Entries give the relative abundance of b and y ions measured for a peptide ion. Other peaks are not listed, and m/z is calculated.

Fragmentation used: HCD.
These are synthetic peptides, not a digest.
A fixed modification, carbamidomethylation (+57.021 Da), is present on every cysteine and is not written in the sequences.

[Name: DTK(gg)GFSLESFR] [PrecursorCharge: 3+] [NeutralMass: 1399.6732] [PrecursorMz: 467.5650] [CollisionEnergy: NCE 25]
MZ	Relative intensity	assignment
175.119	90	y1
217.082	70	b2
269.635	20	y4^2+
322.187	60	y2
326.177	100	y5^2+
369.693	30	y6^2+
375.674	20	b6^2+
409.219	599	y3
516.241	30	b4
538.262	999	y4
592.807	220	y9^2+
651.346	240	y5
663.310	80	b5
738.378	260	y6
750.342	210	b6
863.426	60	b7
885.446	20	y7
942.468	30	y8

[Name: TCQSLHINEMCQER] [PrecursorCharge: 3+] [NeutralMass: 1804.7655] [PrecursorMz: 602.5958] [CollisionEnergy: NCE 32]
MZ	Relative intensity	assignment
175.119	242	y1
262.086	431	b2
304.162	42	y2
364.163	137	b6^2+
432.220	158	y3
592.251	494	y4
608.763	536	y9^2+
665.306	116	y10^2+
708.822	326	y11^2+
723.291	326	y5
727.319	53	b6
772.851	368	y12^2+
852.334	221	y6
852.866	337	y13^2+
966.377	999	y7
1079.461	536	y8
1216.520	137	y9

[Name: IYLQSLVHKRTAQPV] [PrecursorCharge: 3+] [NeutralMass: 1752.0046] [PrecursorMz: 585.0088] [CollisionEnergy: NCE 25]
MZ	Relative intensity	assignment
118.086	11	y1
215.139	121	y2
277.155	220	b2
343.198	22	y3
390.239	22	b3
518.297	22	b4
618.365	88	y11^2+
682.394	198	y12^2+
738.936	999	y13^2+
769.944	165	b13^2+
820.468	384	y14^2+

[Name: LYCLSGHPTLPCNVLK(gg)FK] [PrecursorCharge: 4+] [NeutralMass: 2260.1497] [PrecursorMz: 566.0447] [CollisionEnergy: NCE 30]
MZ	Relative intensity	assignment
147.113	130	y1
250.162	70	y5^3+
277.155	180	b2
294.181	220	y2
325.205	60	y4^2+
437.185	150	b3
515.245	70	b9^2+
536.319	500	y3
550.269	40	b4
560.303	150	y8^2+
571.787	230	b10^2+
616.845	20	y9^2+
620.313	170	b11^2+
637.301	20	b5
649.403	999	y4
656.666	20	b16^3+
700.328	70	b12^2+
715.895	30	y11^2+
748.472	140	y5
757.350	40	b13^2+
831.382	40	b7
856.451	80	y14^2+
862.515	120	y6
912.993	30	y15^2+
1022.545	30	y7
1029.482	60	b9
1119.598	70	y8
1142.566	190	b10

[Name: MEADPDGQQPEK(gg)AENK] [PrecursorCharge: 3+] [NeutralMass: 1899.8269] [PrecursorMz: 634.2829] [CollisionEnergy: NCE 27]
MZ	Relative intensity	assignment
147.113	20	y1
261.090	280	b2
261.156	50	y2
332.127	70	b3
390.198	10	y3
447.154	150	b4
461.235	30	y4
465.238	130	y7^2+
544.207	10	b5
621.807	30	y10^2+
659.234	10	b6
679.321	30	y11^2+
703.373	30	y5
716.256	30	b7
727.847	999	y12^2+
785.361	100	y13^2+
820.879	150	y14^2+
832.416	20	y6
844.314	60	b8
885.400	60	y15^2+
929.469	320	y7
972.373	30	b9
1057.527	20	y8
1242.607	10	y10
1357.634	10	y11

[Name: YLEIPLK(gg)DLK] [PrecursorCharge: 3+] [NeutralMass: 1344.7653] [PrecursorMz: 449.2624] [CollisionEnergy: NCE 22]
MZ	Relative intensity	assignment
147.113	140	y1
260.197	370	y2
277.155	400	b2
375.224	180	y3
406.197	350	b3
414.253	999	y6^2+
470.795	150	y7^2+
519.281	250	b4
535.316	210	y8^2+
543.795	40	b8^2+
591.858	170	y9^2+
617.362	639	y4
730.446	110	y5
827.499	619	y6

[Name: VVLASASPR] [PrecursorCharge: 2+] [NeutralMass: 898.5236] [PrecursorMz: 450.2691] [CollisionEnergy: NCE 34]
MZ	Relative intensity	assignment
175.119	40	y1
199.144	460	b2
272.172	50	y2
312.228	60	b3
359.204	50	y3
430.241	100	y4
517.273	460	y5
588.310	599	y6
701.394	999	y7
800.462	70	y8

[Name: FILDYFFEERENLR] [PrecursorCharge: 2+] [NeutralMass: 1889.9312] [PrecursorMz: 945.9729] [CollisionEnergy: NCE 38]
MZ	Relative intensity	assignment
175.119	420	y1
261.160	529	b2
288.203	60	y2
374.244	50	b3
402.246	200	y3
473.241	30	y7^2+
489.271	140	b4
531.289	150	y4
546.775	50	y8^2+
620.309	60	y9^2+
652.334	10	b5
687.390	60	y5
701.841	999	y10^2+
759.355	70	y11^2+
799.403	160	b6
815.897	80	y12^2+
872.439	70	y13^2+
946.471	909	b7
1075.514	290	b8
1092.543	20	y8
1239.612	10	y9
1360.657	40	b10
1402.675	10	y10

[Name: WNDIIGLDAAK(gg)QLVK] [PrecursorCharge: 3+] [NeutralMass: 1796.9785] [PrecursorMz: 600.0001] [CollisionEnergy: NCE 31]
MZ	Relative intensity	assignment
147.113	719	y1
246.181	410	y2
301.130	200	b2
359.265	220	y3
365.235	120	y5^2+
400.753	250	y6^2+
416.156	400	b3
436.272	320	y7^2+
487.324	360	y4
493.785	230	y8^2+
529.241	220	b4
550.327	220	y9^2+
578.838	420	y10^2+
635.380	599	y11^2+
642.325	130	b5
691.922	130	y12^2+
699.346	160	b6
729.462	859	y5
749.435	340	y13^2+
800.499	789	y6
806.457	230	y14^2+
812.430	70	b7
871.536	589	y7
927.457	120	b8
986.563	999	y8
1099.647	150	y9
1156.668	669	y10
1269.753	250	y11